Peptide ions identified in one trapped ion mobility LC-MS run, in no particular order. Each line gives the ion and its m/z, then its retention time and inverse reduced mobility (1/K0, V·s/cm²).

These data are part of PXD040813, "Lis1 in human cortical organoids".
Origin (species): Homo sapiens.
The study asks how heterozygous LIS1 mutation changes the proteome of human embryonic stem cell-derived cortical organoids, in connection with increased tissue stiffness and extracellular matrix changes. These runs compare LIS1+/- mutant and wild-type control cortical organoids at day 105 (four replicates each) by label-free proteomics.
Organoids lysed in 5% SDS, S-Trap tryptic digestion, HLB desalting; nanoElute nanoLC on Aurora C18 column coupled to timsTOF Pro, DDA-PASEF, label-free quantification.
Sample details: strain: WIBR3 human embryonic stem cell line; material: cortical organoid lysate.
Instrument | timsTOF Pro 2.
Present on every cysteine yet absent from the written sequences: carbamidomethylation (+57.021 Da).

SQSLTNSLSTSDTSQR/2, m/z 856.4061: 24.7 min, 1/K0 1.033
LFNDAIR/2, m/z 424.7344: 30.9 min, 1/K0 0.757
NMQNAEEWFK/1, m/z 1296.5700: 45.3 min, 1/K0 1.526
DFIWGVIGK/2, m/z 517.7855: 69.5 min, 1/K0 0.810
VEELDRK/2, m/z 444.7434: 4.0 min, 1/K0 0.776
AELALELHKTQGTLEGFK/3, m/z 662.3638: 83.0 min, 1/K0 0.832
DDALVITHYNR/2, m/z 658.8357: 32.1 min, 1/K0 0.938
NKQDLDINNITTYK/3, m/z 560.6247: 38.6 min, 1/K0 0.780
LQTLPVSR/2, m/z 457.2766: 25.1 min, 1/K0 0.790
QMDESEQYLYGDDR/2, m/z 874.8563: 36.4 min, 1/K0 1.019
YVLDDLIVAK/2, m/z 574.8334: 60.5 min, 1/K0 0.878
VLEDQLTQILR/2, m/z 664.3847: 62.1 min, 1/K0 0.903
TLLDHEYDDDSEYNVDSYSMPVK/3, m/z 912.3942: 57.7 min, 1/K0 0.935
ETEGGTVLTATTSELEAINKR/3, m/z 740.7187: 58.1 min, 1/K0 0.933
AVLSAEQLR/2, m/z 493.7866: 28.0 min, 1/K0 0.824
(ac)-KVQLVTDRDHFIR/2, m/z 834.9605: 58.4 min, 1/K0 1.115
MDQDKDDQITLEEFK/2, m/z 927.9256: 44.5 min, 1/K0 1.071
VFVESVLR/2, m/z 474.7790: 45.4 min, 1/K0 0.801
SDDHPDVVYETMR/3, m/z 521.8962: 31.0 min, 1/K0 0.767
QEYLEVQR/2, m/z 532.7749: 23.4 min, 1/K0 0.854
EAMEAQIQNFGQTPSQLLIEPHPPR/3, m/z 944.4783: 64.3 min, 1/K0 1.081
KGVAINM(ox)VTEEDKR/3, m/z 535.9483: 13.4 min, 1/K0 0.803
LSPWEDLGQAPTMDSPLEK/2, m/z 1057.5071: 67.9 min, 1/K0 1.158
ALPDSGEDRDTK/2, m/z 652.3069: 7.4 min, 1/K0 0.919
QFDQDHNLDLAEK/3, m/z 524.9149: 30.3 min, 1/K0 0.820
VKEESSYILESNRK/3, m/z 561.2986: 15.0 min, 1/K0 0.849
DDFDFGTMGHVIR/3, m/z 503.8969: 56.3 min, 1/K0 0.789
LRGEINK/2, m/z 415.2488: 3.7 min, 1/K0 0.764
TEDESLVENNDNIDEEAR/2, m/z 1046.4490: 36.6 min, 1/K0 1.097
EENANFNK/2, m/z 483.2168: 5.5 min, 1/K0 0.773
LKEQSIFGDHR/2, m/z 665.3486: 18.1 min, 1/K0 0.923
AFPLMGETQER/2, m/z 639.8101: 43.0 min, 1/K0 0.909
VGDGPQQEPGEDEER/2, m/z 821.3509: 12.8 min, 1/K0 0.970
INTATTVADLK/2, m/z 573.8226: 30.9 min, 1/K0 0.876
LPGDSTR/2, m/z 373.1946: 6.3 min, 1/K0 0.699
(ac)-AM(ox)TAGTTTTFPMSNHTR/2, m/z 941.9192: 36.6 min, 1/K0 1.148
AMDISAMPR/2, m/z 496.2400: 34.1 min, 1/K0 0.809
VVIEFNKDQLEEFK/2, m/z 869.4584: 54.9 min, 1/K0 1.089
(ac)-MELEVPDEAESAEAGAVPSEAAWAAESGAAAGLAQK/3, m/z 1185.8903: 89.2 min, 1/K0 1.187
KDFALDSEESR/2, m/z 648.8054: 17.9 min, 1/K0 0.906
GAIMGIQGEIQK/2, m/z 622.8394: 39.5 min, 1/K0 0.891
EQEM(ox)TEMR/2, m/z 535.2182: 4.2 min, 1/K0 0.849